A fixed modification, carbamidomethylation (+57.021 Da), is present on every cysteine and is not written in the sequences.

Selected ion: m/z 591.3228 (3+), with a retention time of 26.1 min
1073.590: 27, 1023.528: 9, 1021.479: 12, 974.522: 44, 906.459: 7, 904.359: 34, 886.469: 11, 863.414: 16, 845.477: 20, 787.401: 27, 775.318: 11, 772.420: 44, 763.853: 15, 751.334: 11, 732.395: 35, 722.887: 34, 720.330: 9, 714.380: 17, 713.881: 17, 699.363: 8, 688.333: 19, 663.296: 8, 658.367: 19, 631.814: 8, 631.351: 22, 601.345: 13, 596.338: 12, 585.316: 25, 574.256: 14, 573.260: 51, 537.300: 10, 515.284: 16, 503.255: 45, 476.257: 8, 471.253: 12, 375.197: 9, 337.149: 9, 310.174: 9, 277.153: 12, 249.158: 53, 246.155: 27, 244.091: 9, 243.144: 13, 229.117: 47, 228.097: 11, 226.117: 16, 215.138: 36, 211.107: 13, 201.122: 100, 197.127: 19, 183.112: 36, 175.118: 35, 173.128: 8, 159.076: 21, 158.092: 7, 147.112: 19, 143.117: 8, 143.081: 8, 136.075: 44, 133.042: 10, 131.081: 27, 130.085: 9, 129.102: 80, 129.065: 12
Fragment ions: {"175.118": "y1", "246.155": "y2", "375.197": "y3", "503.255": "y4", "631.351": "y5", "732.395": "y6", "845.477": "y7", "974.522": "y8", "1073.590": "y9", "537.300": "y9^2", "601.345": "y10^2", "658.367": "y11^2", "722.887": "y12^2", "772.420": "y13^2", "515.284": "y13^3", "229.117": "b2", "699.363": "b6", "158.092": "y1-NH3", "714.380": "y6-H2O", "713.881": "y12-H2O^2", "211.107": "b2-H2O", "310.174": "b3-H2O", "1023.528": "b9-NH3", "201.122": "a2", "585.316": "precursor-H2O^3", "197.127": "IT-H2O internal", "215.138": "IT internal", "243.144": "NK internal", "244.091": "EN internal", "471.253": "VENK internal"}
Suggested sequence: EVVENKVEITKQEAR (confidence 0.99)
Mods: none | Chemical formula: C75H130N22O27 | Calculated monoisotopic mass: 1770.9476 Da | Mass error: -0.6 ppm | Share of listed intensity explained: 53% | Cleavages seen: 13 of 14 | Order not fixed by the main ion series: E1-V2

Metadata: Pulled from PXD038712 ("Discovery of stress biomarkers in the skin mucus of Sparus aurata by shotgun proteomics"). Species of origin: Sparus aurata. The sample: material: skin mucus; treatment: hypoxia. For digestion, trypsin was used. Instrument of acquisition: Q Exactive.